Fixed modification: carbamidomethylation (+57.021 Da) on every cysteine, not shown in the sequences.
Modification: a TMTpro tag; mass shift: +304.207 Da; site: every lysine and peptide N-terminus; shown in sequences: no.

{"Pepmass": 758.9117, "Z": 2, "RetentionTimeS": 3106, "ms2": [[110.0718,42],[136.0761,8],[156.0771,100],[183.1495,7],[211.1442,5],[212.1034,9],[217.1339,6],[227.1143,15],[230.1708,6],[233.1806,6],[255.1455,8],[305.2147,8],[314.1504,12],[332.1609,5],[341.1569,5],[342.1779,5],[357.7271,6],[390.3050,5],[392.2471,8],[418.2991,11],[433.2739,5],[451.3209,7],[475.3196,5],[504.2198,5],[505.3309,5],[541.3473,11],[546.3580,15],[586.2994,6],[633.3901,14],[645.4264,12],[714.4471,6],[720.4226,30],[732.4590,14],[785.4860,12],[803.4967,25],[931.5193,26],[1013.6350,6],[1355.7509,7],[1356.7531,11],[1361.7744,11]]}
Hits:
1) SIGASPNPFSVH, 99%
Molecular formula: C62[13C]7H106N16[15N]2O20; Calculated monoisotopic mass: 1515.8006 Da; Error: +5.4 ppm; Bonds covered: 8 of 11; Source protein: DNA polymerase alpha catalytic subunit (POLA1, P09884); Precursor neutral mass: 1515.809 Da
What each peak is:
156.0771 → y1
110.0718 → H immonium
720.4226 → b5
931.5193 → b7
633.3901 → b4
314.1504 → internal PFS-H2O
212.1034 → internal PN
255.1455 → y2
305.2147 → intact tag
392.2471 → b1
586.2994 → y5
342.1779 → y3
332.1609 → internal PFS
505.3309 → b2

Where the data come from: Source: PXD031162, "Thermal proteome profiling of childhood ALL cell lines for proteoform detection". The specimen is from Homo sapiens. The sample: material: cells; health: childhood B cell precursor acute lymphoblastic leukemia; extract: soluble protein after heat treatment; fraction: 55. The proteins had been digested by trypsin. MS/MS on Q Exactive HF, fragmentation by HCD.